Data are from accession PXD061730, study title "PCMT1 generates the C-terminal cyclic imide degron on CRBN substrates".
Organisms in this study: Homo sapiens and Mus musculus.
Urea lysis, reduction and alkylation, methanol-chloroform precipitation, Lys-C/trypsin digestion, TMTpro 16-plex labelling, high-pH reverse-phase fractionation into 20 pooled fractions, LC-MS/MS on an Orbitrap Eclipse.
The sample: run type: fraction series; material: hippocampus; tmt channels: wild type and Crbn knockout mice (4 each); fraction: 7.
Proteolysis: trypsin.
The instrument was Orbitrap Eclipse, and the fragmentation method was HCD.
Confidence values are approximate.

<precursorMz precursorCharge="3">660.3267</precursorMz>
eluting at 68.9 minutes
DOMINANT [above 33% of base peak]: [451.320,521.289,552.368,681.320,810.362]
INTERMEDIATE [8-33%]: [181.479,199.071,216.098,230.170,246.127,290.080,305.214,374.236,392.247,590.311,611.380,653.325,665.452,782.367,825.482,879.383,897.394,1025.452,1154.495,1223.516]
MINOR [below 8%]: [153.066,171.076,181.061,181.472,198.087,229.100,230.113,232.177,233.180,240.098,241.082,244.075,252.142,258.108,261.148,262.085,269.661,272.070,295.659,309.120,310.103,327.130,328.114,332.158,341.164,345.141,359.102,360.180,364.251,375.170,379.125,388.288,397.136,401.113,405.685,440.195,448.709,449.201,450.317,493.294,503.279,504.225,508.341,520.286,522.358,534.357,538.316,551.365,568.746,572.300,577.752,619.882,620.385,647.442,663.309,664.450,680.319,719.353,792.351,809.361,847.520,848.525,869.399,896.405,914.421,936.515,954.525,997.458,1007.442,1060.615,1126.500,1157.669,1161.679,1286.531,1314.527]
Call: (+304.21)-SEC(+57.02)ESQEC(+57.02)ITK(+304.21), 99%
Modifications: a TMTpro tag on the N-terminus, carbamidomethylation on C3, carbamidomethylation on C8 and a TMTpro tag on K11
Share of listed intensity explained: 68%
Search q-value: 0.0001
From protein: LanC-like protein 2 (Lancl2, Q9JJK2)
Protein's organism: Mus musculus
Precursor neutral mass: 1977.958 Da
Ions assigned: 552.368: y2, 810.362: b4, 521.289: b2, 451.320: y1, 681.320: b3, 665.452: y3, 897.394: b5, 782.367: a4, 879.383: b5-H2O, 1025.452: b6, 392.247: b1, 1154.495: b7, 825.482: y4, 305.214: cleaved tag, 653.325: a3, 216.098: int. SQ, 290.080: int. EC(+57.02), 869.399: a5, 258.108: int. QE, 493.294: a2, 997.458: a6, 327.130: int. ESQ-H2O, 954.525: y5, 1007.442: b6-H2O, 345.141: int. ESQ, 1126.500: a7, 272.070: int. EC(+57.02)-H2O, 240.098: int. QE-H2O, 503.279: b2-H2O, 198.087: int. SQ-H2O, 792.351: b4-H2O, 534.357: y2-H2O, 1314.527: b8, 663.309: b3-H2O, 936.515: y5-H2O, 262.085: int. EC(+57.02)-CO, 1286.531: a8, 647.442: y3-H2O, 375.170: int. C(+57.02)IT, 230.113: int. QE-CO, 364.251: a1